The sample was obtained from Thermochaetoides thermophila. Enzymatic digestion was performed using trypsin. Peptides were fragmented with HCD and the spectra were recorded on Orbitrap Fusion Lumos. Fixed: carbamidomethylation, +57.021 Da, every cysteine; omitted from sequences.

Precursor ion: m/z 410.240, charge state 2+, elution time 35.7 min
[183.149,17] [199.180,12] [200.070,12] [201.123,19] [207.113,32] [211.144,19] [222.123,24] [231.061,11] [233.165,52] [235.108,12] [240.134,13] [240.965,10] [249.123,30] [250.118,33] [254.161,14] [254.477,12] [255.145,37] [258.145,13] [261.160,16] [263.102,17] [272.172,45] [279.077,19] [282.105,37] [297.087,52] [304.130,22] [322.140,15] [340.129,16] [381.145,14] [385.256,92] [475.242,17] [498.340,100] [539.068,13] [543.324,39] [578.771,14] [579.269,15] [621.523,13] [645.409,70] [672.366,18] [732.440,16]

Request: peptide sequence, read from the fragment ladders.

Precursor m/z 410.240 at 2+ works out to 818.465 Da neutral mass.

The y series goes from the C-terminus, and its starting value is water plus a proton (19.018):
y2 272.172: +253.154 = a gap that could be P + R
y3 385.256: +113.084 = L/I
y4 498.340: +113.084 = L/I
y5 645.409: +147.069 = F
y6 732.440: +87.031 = S
End of the y ladder to MH+: 87.03 = S

From these steps alone: SSFLL<253.154>. Each L may be isoleucine.

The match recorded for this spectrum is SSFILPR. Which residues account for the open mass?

253.154: PR, 253.154 by calculation
Whole peptide: calculated 818.465 Da, measured 818.465.

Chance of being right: 99%
Fragment ions:
y2-H2O 254.161
y2-NH3 255.145
y2 272.172
b3-H2O 304.130
b3 322.140
y3 385.256
y4 498.340
y5 645.409
y6 732.440